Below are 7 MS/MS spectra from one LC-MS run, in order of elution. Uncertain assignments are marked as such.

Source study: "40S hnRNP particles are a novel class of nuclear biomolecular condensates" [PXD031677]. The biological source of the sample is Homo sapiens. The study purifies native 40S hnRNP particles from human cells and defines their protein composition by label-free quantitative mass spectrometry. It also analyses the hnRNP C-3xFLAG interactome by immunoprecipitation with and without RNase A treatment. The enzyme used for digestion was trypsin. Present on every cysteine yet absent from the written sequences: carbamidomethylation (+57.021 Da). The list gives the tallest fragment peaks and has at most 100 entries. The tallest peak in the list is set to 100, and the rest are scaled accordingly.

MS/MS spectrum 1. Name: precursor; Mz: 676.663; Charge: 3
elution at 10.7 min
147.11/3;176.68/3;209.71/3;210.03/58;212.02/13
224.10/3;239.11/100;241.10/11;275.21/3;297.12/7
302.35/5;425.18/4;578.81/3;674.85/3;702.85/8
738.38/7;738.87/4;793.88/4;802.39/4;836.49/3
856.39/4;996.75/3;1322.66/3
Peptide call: [Gln->pyro-Glu]-QGQQQAGGDGKTEQKGGDKK
Estimated confidence: 0.90
Explained intensity: 15%; Bonds covered: 6 of 19; Protein: Isoform 2 of Heterogeneous nuclear ribonucleoprotein U (HNRNPU, Q00839-2)
Matched peaks: y1+ (147.11), y2+ (275.21), y14++ (702.85), y15++ (738.38), y16++ (802.39), b3+ (297.12), b4+ (425.18), y16-NH3++ (793.88)

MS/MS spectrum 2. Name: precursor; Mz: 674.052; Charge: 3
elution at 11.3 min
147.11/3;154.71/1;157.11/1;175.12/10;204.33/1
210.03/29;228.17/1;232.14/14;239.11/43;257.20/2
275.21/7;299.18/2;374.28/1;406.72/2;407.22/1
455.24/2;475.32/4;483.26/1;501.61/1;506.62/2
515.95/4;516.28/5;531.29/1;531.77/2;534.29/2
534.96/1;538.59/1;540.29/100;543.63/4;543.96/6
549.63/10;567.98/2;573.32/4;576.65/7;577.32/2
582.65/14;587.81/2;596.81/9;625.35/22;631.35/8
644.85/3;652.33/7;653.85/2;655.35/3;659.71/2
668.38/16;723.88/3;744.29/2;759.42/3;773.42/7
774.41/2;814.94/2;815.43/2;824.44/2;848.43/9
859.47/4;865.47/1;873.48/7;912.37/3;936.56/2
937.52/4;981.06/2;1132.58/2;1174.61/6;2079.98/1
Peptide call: RAVAREESGKPGAHVTVKK
Estimated confidence: 0.90
Explained intensity: 15%; Bonds covered: 8 of 18; Protein: Heterogeneous nuclear ribonucleoproteins A2/B1 (HNRNPA2B1, P22626)
Matched peaks: y1+ (147.11), y2+ (275.21), y3+ (374.28), y4+ (475.32), y9+ (936.56), b7++ (406.72), b13++ (655.35), b14++ (723.88), b15++ (773.42), b17++ (873.48), b18++ (937.52), y2-H2O+ (257.20), b16-H2O++ (814.94), b16-NH3++ (815.43), precursor-NH3+++ (668.38)

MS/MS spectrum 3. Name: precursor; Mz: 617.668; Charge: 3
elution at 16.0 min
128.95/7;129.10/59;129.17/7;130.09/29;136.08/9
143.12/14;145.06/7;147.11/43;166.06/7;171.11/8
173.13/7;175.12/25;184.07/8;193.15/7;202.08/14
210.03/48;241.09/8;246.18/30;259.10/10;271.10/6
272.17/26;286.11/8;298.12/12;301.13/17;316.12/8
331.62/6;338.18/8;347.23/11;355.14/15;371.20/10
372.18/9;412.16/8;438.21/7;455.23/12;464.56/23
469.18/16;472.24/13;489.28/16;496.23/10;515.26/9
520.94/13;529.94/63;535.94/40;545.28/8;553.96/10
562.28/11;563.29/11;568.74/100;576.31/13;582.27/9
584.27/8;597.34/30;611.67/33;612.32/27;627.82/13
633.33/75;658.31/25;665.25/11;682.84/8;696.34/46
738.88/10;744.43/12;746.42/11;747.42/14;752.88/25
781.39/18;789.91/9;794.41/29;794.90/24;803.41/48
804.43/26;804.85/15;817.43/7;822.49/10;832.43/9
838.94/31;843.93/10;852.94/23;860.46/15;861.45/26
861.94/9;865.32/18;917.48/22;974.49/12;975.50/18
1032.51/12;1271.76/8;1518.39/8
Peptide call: AVSREDSQRPGAHLTVK
Estimated confidence: 0.99
Explained intensity: 33%; Bonds covered: 8 of 16
Matched peaks: y1+ (147.11), y2+ (246.18), y3+ (347.23), y8+ (822.49), y11++ (597.34), b2+ (171.11), b6+ (658.31), b9++ (515.26), b12++ (627.82), b13++ (696.34), b14++ (752.88), b15++ (803.41), b16++ (852.94), y1-H2O+ (129.10), y1-NH3+ (130.09), y15-NH3++ (832.43), b15-H2O++ (794.41), b15-NH3++ (794.90), b16-H2O++ (843.93), a2+ (143.12), precursor-H2O+++ (611.67)

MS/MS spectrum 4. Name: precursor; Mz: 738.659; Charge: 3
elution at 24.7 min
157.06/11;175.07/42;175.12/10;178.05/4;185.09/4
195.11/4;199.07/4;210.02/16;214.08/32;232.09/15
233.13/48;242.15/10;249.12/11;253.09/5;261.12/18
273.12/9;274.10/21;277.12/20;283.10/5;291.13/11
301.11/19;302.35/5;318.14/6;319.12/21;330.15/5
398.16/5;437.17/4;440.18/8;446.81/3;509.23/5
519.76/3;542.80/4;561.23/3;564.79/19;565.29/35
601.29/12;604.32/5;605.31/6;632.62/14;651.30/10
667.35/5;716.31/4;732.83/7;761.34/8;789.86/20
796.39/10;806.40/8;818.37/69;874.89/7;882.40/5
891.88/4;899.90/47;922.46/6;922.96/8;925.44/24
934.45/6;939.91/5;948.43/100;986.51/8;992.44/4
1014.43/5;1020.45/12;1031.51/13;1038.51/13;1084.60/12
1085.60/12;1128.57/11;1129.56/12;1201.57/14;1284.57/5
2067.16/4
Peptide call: SSGSPYGGGYGSGGGSGGYGSRRF
Estimated confidence: 0.90
Explained intensity: 54%; Bonds covered: 9 of 23; Protein: Heterogeneous nuclear ribonucleoprotein A3 (HNRNPA3, P51991)
Matched peaks: y14++ (651.30), y15++ (732.83), y16++ (761.34), y17++ (789.86), y18++ (818.37), y19++ (899.90), y20++ (948.43), y22++ (1020.45), b2+ (175.07), b3+ (232.09), b4+ (319.12), y5-NH3+ (605.31), y14-NH3+ (1284.57), y20-NH3++ (939.91), b2-H2O+ (157.06), b3-H2O+ (214.08), b4-H2O+ (301.11), b5-H2O+ (398.16), b6-H2O+ (561.23), a4+ (291.13), internal SP (185.09), internal PY-CO (233.13), internal PY (261.12), internal PYG (318.14)
Likely co-fragmented peptide: IQKKEEKAEPPQAMNALMR, 3+, precursor 738.06. Ions: y1+ (175.12), b2+ (242.15), y7+ (806.40), y8+ (934.45), y9+ (1031.51), b9+ (1084.60), y10+ (1128.57)

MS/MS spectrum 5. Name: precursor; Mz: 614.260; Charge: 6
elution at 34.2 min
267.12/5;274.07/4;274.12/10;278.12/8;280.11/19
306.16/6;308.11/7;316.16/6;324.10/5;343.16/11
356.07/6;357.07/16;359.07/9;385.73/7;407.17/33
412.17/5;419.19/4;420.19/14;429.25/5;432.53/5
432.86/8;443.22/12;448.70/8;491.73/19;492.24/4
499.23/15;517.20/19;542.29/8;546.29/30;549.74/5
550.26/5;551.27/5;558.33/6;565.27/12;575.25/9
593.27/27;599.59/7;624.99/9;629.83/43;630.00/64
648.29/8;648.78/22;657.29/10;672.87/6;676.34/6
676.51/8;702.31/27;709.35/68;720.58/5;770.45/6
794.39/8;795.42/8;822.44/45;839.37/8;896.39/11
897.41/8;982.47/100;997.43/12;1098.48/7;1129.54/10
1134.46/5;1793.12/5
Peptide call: DLNYCFSGMSDHRYGDGGSTFQSTTGHCVHMR
Estimated confidence: 0.90
Explained intensity: 24%; Bonds covered: 12 of 31; Protein: Heterogeneous nuclear ribonucleoprotein H (HNRNPH1, P31943)
Matched peaks: y2+ (306.16), y3+ (443.22), y4+ (542.29), y5+ (702.31), y6+ (839.37), y6++ (420.19), y7+ (896.39), y7++ (448.70), y8+ (997.43), y8++ (499.23), y9+ (1098.48), y9++ (549.74), y10++ (593.27), y11++ (657.29), y14+++ (550.26), b3+ (343.16), y11-H2O++ (648.29), y11-NH3++ (648.78)

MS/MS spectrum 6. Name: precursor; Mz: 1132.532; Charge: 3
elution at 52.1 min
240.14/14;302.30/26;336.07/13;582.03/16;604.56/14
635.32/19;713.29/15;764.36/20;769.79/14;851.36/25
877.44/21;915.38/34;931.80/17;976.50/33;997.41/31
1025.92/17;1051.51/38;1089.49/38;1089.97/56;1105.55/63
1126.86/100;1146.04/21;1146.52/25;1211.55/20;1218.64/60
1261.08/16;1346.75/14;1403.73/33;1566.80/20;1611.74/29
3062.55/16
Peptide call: EDTEEHHLRDYFEQYGKIEVIEIMTDR
Estimated confidence: 0.90
Explained intensity: 57%; Bonds covered: 10 of 26
Matched peaks: y5+ (635.32), y6+ (764.36), y7+ (877.44), y8+ (976.50), y9+ (1105.55), y10+ (1218.64), y11+ (1346.75), y12+ (1403.73), y13+ (1566.80), b13++ (851.36), b14++ (915.38), b17++ (1089.49), b18++ (1146.04), precursor-NH3+++ (1126.86)

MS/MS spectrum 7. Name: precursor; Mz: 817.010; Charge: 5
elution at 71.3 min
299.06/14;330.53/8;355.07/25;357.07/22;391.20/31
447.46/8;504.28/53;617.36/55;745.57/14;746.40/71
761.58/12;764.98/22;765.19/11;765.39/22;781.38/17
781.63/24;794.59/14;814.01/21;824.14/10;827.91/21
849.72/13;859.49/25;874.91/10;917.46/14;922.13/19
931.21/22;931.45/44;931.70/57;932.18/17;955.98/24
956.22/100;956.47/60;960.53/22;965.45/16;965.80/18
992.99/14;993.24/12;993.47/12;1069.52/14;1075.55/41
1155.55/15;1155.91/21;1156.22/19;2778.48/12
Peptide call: LFVGGIKEDTEEHHLRDYFEEYGKIDTIEIITDR
Estimated confidence: 0.60
Matched peaks: y3+ (391.20), y4+ (504.28), y5+ (617.36), y6+ (746.40), y7+ (859.49), y8+ (960.53), y9+ (1075.55), y32^5 (764.98), b29+++ (1155.55)